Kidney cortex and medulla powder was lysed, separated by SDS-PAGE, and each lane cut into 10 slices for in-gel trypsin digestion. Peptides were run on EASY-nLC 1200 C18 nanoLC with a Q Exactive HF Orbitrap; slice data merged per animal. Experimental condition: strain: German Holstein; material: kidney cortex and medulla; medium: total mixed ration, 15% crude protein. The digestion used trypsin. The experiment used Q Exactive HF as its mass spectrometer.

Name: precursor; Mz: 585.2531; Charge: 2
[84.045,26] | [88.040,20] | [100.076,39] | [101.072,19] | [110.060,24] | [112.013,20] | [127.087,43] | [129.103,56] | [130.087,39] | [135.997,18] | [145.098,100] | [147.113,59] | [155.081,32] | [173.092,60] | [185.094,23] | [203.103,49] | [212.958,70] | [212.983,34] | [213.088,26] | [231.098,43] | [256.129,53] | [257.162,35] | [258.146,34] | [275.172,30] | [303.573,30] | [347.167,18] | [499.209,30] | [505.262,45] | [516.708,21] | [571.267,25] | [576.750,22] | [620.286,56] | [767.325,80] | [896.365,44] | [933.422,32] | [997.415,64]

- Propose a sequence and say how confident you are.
  1. ATTEM[Oxidation]DTEQK [high, 99%]

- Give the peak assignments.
  145.098 -> a2, 767.325 -> y6, 997.415 -> y8, 173.092 -> b2, 147.113 -> y1, 620.286 -> y5, 129.103 -> y1-H2O, 256.129 -> b3-H2O, 203.103 -> internal TT, 505.262 -> y4, 896.365 -> y7, 231.098 -> internal TE, 130.087 -> y1-NH3, 257.162 -> y2-H2O, 258.146 -> y2-NH3, 933.422 -> y8-CH4SO, 155.081 -> b2-H2O, 275.172 -> y2, 499.209 -> y8^2, 213.088 -> internal TE-H2O, 84.045 -> E-H2O immonium, 185.094 -> internal TT-H2O, 88.040 -> D immonium, 101.072 -> Q immonium

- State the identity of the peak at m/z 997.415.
  You are looking at y8 at m/z 997.415, which corresponds to the last 8 residues (TEMDTEQK), charge 1+.

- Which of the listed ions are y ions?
  y1, y2, y4, y5, y6, y7 and y8.

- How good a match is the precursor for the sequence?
  theoretical_mz=585.2532; error=-0.1 ppm.

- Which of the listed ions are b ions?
  b2.